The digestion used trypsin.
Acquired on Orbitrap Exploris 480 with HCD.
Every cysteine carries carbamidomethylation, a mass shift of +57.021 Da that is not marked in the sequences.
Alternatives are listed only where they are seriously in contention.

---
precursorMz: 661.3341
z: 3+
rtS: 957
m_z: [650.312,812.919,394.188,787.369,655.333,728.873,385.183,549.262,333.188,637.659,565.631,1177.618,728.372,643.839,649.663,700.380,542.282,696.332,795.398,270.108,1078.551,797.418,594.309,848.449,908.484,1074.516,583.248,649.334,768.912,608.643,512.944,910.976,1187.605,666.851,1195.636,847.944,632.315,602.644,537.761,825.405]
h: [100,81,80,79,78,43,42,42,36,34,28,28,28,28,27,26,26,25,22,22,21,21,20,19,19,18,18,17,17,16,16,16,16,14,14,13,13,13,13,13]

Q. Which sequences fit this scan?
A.
1) ASETGHLVLSTVHTTDASR [99%]

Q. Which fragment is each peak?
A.
m/z 333.188: y3
m/z 549.262: y5
m/z 650.312: y6
m/z 787.369: y7
m/z 394.188: y7 2+
m/z 1074.516: y10
m/z 537.761: y10 2+
m/z 1187.605: y11
m/z 594.309: y11 2+
m/z 643.839: y12 2+
m/z 700.380: y13 2+
m/z 768.912: y14 2+
m/z 797.418: y15 2+
m/z 847.944: y16 2+
m/z 565.631: y16 3+
m/z 608.643: y17 3+
m/z 637.659: y18 3+
m/z 583.248: b6
m/z 696.332: b7
m/z 795.398: b8
m/z 908.484: b9
m/z 1195.636: b12
m/z 666.851: b13 2+
m/z 825.405: b16 2+
m/z 385.183: y7-H2O 2+
m/z 270.108: b3-H2O
m/z 1078.551: b11-H2O
m/z 1177.618: b12-H2O
m/z 655.333: parent-H2O 3+
m/z 848.449: y16 2+ M+1